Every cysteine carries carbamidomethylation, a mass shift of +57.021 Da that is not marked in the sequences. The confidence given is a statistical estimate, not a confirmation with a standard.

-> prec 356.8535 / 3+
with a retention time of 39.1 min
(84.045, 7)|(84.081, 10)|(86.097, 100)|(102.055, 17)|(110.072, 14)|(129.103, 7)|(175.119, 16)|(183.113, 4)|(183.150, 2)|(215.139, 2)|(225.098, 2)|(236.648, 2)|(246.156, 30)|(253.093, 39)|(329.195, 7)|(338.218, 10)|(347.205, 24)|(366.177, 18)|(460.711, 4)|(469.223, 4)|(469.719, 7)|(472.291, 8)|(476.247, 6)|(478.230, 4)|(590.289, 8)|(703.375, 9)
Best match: LDHLNETAR (almost certain)
Formula: C44H73N15O16
Calculated monoisotopic mass: 1067.5360 Da
Bond coverage: 7 of 8
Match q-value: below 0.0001
Source protein: Protein OrfX2/OrfX3/P47 domain-containing protein (PP_2006, Q88LC9)
Residues: 20-28
Ions assigned: 175.119 is y1, 246.156 is y2, 347.205 is y3, 476.247 is y4, 590.289 is y5, 703.375 is y6, 478.230 is y8^2, 366.177 is b3, 329.195 is y3-H2O, 469.719 is y8-NH3^2, 225.098 is internal DH-CO, 253.093 is internal DH, 84.045 is Imm-E-H2O, 86.097 is Imm-L/I, 102.055 is Imm-E, 110.072 is Imm-H

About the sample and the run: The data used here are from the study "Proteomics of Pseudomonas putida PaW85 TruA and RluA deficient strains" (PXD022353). The sample originates from Pseudomonas putida KT2440. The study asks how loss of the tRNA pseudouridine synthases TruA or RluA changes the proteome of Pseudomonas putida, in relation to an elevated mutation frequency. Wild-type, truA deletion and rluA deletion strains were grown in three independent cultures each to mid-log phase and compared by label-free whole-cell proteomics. The sample: strain: PaW85 (KT2440 isogenic); material: whole cells; genotype: rluA deletion; medium: M9 glucose + casamino acids; time: mid-log phase. The digest was prepared with trypsin. Mass spectrometer used: LTQ Orbitrap XL.